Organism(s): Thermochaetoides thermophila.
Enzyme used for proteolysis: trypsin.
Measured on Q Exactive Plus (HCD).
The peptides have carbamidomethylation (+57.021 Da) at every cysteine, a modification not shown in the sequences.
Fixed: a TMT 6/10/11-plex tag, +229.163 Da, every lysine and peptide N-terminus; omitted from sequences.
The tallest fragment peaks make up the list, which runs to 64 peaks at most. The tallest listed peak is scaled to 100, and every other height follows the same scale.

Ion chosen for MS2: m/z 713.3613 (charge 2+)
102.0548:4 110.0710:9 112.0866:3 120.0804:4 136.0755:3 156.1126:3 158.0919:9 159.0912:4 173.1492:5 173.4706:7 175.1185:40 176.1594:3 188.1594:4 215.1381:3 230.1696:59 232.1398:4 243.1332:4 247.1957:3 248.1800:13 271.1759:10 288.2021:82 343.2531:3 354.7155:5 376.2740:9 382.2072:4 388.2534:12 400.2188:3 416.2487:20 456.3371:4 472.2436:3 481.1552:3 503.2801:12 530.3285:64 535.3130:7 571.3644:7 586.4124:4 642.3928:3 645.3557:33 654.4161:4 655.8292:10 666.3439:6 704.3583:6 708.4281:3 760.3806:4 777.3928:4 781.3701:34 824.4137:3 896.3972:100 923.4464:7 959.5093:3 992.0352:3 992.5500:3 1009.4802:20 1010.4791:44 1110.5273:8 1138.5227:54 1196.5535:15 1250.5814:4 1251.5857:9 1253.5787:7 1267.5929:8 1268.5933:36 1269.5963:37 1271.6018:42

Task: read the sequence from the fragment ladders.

The precursor appears at m/z 713.3613 with charge 2+; its neutral mass is 1424.708 Da.

y series, C-terminal end first, starting from the mass of water plus a proton (19.018):
y1 175.1185: +156.1007 = R
y2 288.2021: +113.0836 = L/I
y4 530.3285: +242.1264 = a gap consistent with E + L/I
y5 645.3557: +115.0272 = D
y6 760.3806: +115.0249 = D
y7 923.4464: +163.0658 = Y
y8 1010.4791: +87.0327 = S
Gap from the last y ion to MH+: 415.24 = W with the terminal +229.16

Here is the b series, read from the N-terminus and starting from a proton (1.007):
b1 416.2487: +415.2414 = W with the terminal +229.16
b2 503.2801: +87.0314 = S
b3 666.3439: +163.0638 = Y
b4 781.3701: +115.0262 = D
b5 896.3972: +115.0271 = D
b6 1009.4802: +113.0830 = L/I
b7 1138.5227: +129.0425 = E
Gap from the last b ion to MH+ - H2O: 269.18 = a gap consistent with L/I + R

Peptide: WSYDDIEIR | calculated mass: 1424.714 Da. Note that the steps do not separate L from I.

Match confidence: secure
Interpreted peaks: 102.0548 imm. E, 112.0866 imm. R-NH3, 136.0755 imm. Y, 158.0919 y1-NH3, 159.0912 imm. W, 175.1185 y1, 215.1381 int IE-CO, 230.1696 whole tag, 243.1332 int IE, 271.1759 y2-NH3, 288.2021 y2, 388.2534 a1, 400.2188 y3-NH3, 416.2487 b1, 481.1552 int SYDD, 503.2801 b2, 530.3285 y4, 645.3557 y5, 666.3439 b3, 704.3583 p-H2O++, 760.3806 y6, 781.3701 b4, 896.3972 b5, 923.4464 y7, 1009.4802 b6, 1010.4791 y8, 1110.5273 a7, 1138.5227 b7